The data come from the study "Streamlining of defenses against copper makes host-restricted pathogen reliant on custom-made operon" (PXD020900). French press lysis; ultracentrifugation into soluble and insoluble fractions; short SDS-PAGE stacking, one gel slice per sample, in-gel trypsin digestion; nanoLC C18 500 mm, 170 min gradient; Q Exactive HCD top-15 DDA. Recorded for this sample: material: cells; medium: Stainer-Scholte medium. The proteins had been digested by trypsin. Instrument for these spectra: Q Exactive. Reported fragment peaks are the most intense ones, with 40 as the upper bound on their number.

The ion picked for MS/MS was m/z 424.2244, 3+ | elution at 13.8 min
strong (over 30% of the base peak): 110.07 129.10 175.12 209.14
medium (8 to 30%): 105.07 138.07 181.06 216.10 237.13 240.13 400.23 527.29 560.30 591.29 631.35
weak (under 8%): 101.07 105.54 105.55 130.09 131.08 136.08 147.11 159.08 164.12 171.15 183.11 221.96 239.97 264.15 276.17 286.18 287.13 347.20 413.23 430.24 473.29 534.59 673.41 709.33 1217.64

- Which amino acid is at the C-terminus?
  That is arginine (R).

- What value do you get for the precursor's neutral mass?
  Result 1269.651 Da; calc: (m/z − 1.00728) × 3.

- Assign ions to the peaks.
  175.12 → y1
276.17 → y2
347.20 → y3
591.29 → y5
237.13 → b2
430.24 → y4-CH4SO
527.29 → y5-CH4SO
209.14 → a2
286.18 → int VVS
110.07 → Imm-H

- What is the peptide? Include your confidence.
  HVVSEKPM[Oxidation]ATR
Reliability: confident, 99%